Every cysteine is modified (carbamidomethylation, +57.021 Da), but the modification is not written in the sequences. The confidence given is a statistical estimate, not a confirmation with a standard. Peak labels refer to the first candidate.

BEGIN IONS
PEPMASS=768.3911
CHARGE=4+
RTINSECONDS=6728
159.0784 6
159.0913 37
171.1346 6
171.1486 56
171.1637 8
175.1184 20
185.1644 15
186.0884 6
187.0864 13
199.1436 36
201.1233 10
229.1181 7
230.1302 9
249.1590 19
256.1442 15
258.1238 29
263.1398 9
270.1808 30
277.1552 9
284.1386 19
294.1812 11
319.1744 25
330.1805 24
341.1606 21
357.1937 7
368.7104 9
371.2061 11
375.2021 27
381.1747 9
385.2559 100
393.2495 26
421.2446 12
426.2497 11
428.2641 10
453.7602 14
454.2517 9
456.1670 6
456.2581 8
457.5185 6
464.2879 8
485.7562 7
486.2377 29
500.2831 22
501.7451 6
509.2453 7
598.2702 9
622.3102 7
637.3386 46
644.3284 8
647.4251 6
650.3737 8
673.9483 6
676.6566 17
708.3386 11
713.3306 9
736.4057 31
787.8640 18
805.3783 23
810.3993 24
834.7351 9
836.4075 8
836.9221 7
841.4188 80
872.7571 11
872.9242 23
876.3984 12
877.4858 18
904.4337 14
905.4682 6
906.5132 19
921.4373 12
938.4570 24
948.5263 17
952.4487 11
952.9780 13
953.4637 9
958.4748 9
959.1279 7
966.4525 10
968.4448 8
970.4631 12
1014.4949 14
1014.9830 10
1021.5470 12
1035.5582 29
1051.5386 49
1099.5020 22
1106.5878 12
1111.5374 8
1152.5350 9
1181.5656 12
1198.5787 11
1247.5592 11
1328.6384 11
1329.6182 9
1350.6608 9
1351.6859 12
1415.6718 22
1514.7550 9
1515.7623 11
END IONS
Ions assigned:
175.1184	y1
385.2559	y3
500.2831	y4
637.3386	y5
319.1744	y5^2
736.4057	y6
368.7104	y6^2
906.5132	y8
453.7602	y8^2
1021.5470	y9
1181.5656	y10
1328.6384	y11
1415.6718	y12
708.3386	y12^2
1514.7550	y13
904.4337	y16^2
952.9780	y17^2
834.7351	y22^3
199.1436	b2
270.1808	b3
456.2581	b4
1111.5374	b20^2
171.1486	a2
428.2641	a4
357.1937	internal-VAW
371.2061	internal-AWL
159.0913	immonium W
1515.7623	y13 M+1
Proposed peptides:
- VVAWLAQHNFPHGVVSFCDGLVHDPLR (confidence 0.99)
PTMs: only the fixed ones | Molecular formula: C141H208N40O36S | Monoisotopic mass: 3069.5396 Da | Matched intensity: 38% | Cleavages seen: 18 of 26 | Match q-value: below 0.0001 | From protein: Membrane-associated phosphatidylinositol transfer protein 2 (PITPNM2, Q9BZ72) | Taxon: Homo sapiens | Neutral mass: 3069.535 Da
Likely also present: GQDEASAGGIWGFIK (2+), giving b2 186.0884, y4 464.2879, y8 877.4858, y9 948.5263, y10 1035.5582, y13 1350.6608

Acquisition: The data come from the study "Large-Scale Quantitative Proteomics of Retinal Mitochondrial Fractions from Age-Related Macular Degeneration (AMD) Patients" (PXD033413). Organism: Homo sapiens. Conditions of this sample: material: retinal pigment epithelium, organelle-enriched fraction; clinical group: early AMD (Minnesota Grading System stage 2). Protease: trypsin. The instrument was Orbitrap Fusion Lumos.